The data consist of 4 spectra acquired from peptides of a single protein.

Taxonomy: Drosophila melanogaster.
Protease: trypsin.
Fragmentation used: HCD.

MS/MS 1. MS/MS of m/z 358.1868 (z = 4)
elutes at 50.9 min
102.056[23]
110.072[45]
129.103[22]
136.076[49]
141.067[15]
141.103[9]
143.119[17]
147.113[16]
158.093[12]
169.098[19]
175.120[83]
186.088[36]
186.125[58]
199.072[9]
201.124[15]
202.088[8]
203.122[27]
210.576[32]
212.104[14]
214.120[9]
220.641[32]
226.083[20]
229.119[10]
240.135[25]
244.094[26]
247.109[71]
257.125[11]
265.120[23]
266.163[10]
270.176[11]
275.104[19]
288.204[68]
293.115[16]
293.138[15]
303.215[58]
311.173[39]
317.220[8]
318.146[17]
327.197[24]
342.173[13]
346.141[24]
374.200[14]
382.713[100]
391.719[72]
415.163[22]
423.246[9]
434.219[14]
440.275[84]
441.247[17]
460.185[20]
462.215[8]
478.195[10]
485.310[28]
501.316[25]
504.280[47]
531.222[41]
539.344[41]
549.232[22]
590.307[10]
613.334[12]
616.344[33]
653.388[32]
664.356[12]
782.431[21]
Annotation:
- 102.056: a1
- 110.072: imm. H
- 136.076: imm. Y
- 158.093: y1-NH3
- 175.120: y1
- 186.088: AN internal
- 186.125: NV-CO internal
- 201.124: VE-CO internal
- 214.120: NV internal
- 220.641: y3^2
- 226.083: EN-H2O internal
- 229.119: VE internal
- 244.094: EN internal
- 257.125: ANA internal
- 265.120: a2
- 266.163: HK internal
- 270.176: y4^2
- 275.104: b2-H2O
- 293.115: b2
- 303.215: y2
- 327.197: y5^2
- 346.141: b3-H2O
- 382.713: y6-H2O^2
- 391.719: y6^2
- 423.246: y3-NH3
- 440.275: y3
- 460.185: b4-H2O
- 478.195: b4
- 531.222: b5-H2O
- 539.344: y4
- 549.232: b5
- 653.388: y5
- 782.431: y6
Top candidate: EYANAVENVHKR
Probability: 99%
Other candidates: none

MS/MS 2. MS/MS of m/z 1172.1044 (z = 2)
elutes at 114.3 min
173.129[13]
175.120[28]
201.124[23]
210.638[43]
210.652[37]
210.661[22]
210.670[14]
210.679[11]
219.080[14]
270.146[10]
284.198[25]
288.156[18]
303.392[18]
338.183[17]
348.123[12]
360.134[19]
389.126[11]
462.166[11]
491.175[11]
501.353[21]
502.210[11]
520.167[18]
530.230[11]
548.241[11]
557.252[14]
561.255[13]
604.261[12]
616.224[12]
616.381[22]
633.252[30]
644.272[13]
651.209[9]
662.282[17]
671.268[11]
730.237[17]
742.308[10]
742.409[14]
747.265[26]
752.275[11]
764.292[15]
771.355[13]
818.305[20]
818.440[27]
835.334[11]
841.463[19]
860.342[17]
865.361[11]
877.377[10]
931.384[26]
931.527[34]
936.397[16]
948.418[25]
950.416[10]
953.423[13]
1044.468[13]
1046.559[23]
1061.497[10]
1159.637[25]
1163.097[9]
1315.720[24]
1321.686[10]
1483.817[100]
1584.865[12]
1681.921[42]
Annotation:
- 173.129: a2
- 175.120: y1
- 201.124: b2
- 219.080: SM internal
- 270.146: b3-H2O
- 288.156: b3
- 348.123: SME internal
- 462.166: SMEN internal
- 501.353: y4
- 530.230: b5-H2O
- 548.241: b5
- 616.381: y5
- 644.272: b6-H2O
- 662.282: b6
- 742.308: b7-NH3
- 742.409: y14^2
- 818.440: y7
- 841.463: y16^2
- 931.527: y8
- 1046.559: y9
- 1159.637: y10
- 1163.097: precursor-H2O^2
- 1315.720: y12
- 1483.817: y14
- 1584.865: y15
- 1681.921: y16
Top candidate: TVSMENPTPAGVIDISDDVVKR
Probability: 99%
Other candidates: none

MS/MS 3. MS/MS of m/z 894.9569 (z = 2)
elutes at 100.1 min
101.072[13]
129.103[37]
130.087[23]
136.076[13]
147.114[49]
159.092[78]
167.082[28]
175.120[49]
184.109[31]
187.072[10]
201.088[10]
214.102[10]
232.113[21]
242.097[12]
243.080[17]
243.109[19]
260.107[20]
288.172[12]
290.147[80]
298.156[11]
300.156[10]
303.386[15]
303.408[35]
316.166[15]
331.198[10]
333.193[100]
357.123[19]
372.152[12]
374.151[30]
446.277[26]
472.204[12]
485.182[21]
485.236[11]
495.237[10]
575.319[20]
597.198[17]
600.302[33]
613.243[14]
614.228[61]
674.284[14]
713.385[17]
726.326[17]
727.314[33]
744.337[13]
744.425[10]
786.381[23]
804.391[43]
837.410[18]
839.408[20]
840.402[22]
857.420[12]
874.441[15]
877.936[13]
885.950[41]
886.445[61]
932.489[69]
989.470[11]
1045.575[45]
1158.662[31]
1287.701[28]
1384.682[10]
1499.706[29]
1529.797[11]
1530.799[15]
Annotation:
- 101.072: a1
- 129.103: y1-H2O
- 130.087: y1-NH3
- 147.114: y1
- 159.092: imm. W
- 232.113: a2
- 242.097: b2-H2O
- 243.080: b2-NH3
- 243.109: NQ internal
- 260.107: b2
- 316.166: y2-NH3
- 333.193: y2
- 357.123: b3-NH3
- 372.152: NQE internal
- 374.151: b3
- 446.277: y3
- 472.204: NDEL internal
- 485.182: b4-NH3
- 485.236: NQEL internal
- 575.319: y4
- 613.243: b5-H2O
- 614.228: b5-NH3
- 726.326: b6-H2O
- 727.314: b6-NH3
- 744.337: b6
- 786.381: y6-H2O
- 804.391: y6
- 839.408: b7-H2O
- 840.402: b7-NH3
- 857.420: b7
- 885.950: precursor-H2O^2
- 886.445: precursor-NH3^2
- 932.489: y7
- 1045.575: y8
- 1158.662: y9
- 1287.701: y10
- 1529.797: y12
- 1530.799: y12+i
Top candidate: QMNQELIKNDELWK
Probability: 99%
Other candidates: none
Another precursor seems to contribute: DALNSALDDELARDDR [z=2] - y1 175.120, b2 187.072, y2 290.147, b3 300.156, y7 874.441, y8 989.470, b13 1384.682, b14 1499.706

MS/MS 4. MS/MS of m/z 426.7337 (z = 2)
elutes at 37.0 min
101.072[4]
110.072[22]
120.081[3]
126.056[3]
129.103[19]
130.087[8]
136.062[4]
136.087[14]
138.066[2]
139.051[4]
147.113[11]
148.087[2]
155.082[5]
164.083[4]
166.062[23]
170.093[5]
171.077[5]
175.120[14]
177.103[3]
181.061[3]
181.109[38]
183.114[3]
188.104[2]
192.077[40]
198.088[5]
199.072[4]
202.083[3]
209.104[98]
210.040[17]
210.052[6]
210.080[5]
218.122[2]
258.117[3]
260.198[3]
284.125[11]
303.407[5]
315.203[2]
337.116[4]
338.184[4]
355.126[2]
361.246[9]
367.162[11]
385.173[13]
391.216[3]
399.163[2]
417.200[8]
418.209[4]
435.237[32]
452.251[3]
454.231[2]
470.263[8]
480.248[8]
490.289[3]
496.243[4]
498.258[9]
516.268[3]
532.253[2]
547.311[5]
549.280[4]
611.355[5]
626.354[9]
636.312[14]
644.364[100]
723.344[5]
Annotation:
- 110.072: imm. H
- 129.103: y1-H2O
- 130.087: y1-NH3
- 147.113: y1
- 155.082: PG internal
- 181.109: a2
- 209.104: b2
- 260.198: y2
- 284.125: PGE internal
- 361.246: y3
- 385.173: PGET internal
- 391.216: y7^2
- 490.289: y4
- 498.258: PGETL internal
- 547.311: y5
- 626.354: y6-H2O
- 644.364: y6
Top candidate: AHPGETLK
Probability: 99%
Other candidates: none
Another precursor seems to contribute: QSSNPYR [z=2] - y1 175.120, y2 338.184, y3 435.237, y4 549.280, y5 636.312, y6 723.344

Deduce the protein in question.
D.melanogaster coding region cloned by GAL4 enhancer trap line (Chchd3, Q24269).

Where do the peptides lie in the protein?
TVSMENPTPAGVIDISDDVVKR (13-34), QMNQELIKNDELWK (106-119), EYANAVENVHKR (139-150), AHPGETLK (176-183).

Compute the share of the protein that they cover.
Of the 223 residues in the protein, the peptides cover 56, or 25%.